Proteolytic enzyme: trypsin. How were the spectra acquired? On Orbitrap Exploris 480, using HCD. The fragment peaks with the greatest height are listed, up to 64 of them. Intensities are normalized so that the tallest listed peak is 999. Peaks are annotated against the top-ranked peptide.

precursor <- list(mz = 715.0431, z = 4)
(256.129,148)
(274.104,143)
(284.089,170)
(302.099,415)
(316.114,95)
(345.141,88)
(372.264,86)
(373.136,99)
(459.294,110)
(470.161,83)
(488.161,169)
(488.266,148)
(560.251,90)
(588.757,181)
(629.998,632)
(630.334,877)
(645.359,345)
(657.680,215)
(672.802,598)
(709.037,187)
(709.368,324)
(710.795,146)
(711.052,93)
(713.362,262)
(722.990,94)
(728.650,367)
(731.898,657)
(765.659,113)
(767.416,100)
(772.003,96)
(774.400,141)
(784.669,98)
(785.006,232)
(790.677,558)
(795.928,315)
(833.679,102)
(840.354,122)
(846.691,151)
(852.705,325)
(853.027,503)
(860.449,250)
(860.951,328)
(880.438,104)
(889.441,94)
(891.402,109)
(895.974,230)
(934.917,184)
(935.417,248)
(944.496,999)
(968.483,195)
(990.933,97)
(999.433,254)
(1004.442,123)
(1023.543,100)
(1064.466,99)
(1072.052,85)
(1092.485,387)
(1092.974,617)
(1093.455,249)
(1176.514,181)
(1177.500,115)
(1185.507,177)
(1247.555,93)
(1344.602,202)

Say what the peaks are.
- 274.104: a3
- 284.089: b3-H2O
- 302.099: b3
- 316.114: int. EGE
- 345.141: int. ESAG
- 372.264: y3
- 373.136: int. GEGE
- 459.294: y4
- 470.161: b5-H2O
- 488.161: b5
- 560.251: y10^2+
- 588.757: y11^2+
- 645.359: y6
- 672.802: y13^2+
- 710.795: precursor-NH3^4+
- 711.052: precursor-NH3^4+ isotope
- 728.650: y22^3+
- 774.400: y7
- 790.677: y24^3+
- 833.679: y25^3+
- 852.705: y26^3+
- 889.441: y8
- 891.402: y18^2+
- 934.917: y19^2+
- 935.417: y19^2+ isotope
- 990.933: y20-NH3^2+
- 999.433: y20^2+
- 1004.442: y9
- 1092.485: y22^2+
- 1176.514: y11
- 1185.507: y24^2+
- 1247.555: y12
- 1344.602: y13

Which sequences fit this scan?
DGEGEGEGEESAGHATPAGDDDEGESPKK
Match probability: 99%

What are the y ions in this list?
y3, y4, y6, y7, y8, y9, y10, y11, y12, y13, y18, y19, y20, y22, y24, y25 and y26.

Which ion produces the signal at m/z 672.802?
mz=672.802; ion=y13^2+; description=the last 13 residues (PAGDDDEGESPKK), charge 2+